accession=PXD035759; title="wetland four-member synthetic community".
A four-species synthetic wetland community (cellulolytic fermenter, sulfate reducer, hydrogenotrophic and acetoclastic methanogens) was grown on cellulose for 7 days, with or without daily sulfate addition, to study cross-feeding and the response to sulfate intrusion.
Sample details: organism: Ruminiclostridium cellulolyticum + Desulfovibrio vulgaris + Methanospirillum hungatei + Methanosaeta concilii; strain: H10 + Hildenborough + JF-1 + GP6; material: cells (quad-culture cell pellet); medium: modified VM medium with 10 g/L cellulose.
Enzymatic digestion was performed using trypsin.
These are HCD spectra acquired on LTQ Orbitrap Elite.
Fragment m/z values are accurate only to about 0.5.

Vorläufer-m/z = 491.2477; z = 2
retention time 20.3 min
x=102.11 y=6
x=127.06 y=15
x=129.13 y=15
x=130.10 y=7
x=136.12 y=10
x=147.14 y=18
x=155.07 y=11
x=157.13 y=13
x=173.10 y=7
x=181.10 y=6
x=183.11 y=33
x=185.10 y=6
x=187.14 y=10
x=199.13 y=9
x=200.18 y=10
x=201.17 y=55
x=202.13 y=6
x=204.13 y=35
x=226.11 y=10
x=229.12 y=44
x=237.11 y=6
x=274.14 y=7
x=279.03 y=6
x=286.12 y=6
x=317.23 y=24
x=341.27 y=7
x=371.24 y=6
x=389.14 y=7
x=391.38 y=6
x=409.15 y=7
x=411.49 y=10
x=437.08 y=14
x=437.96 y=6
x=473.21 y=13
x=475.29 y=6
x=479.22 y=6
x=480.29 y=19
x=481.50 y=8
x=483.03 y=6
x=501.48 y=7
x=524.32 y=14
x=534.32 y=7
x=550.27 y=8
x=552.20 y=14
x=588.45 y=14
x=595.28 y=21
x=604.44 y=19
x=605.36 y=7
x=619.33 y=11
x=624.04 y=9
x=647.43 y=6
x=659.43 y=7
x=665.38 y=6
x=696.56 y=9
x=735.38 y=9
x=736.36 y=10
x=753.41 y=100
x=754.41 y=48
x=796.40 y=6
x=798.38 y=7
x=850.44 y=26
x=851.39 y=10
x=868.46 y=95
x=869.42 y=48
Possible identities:
1) LDGTDYIGK, very high, 99%
Chemical formula: C43H68N10O16
Matched intensity: 59%
Species: Ruminiclostridium cellulolyticum
Neutral mass: 980.481 Da
Explained peaks: y1-H2O at 129.13, Y immonium at 136.12, y1 at 147.14, y2-NH3 at 187.14, a2 at 201.17, y2 at 204.13, b2 at 229.12, b3 at 286.12, y3 at 317.23, y4 at 480.29, y5 at 595.28, b6 at 665.38, y7-H2O at 735.38, y7-NH3 at 736.36, y7 at 753.41, y7 isotope at 754.41, y8-H2O at 850.44, y8 at 868.46, y8 isotope at 869.42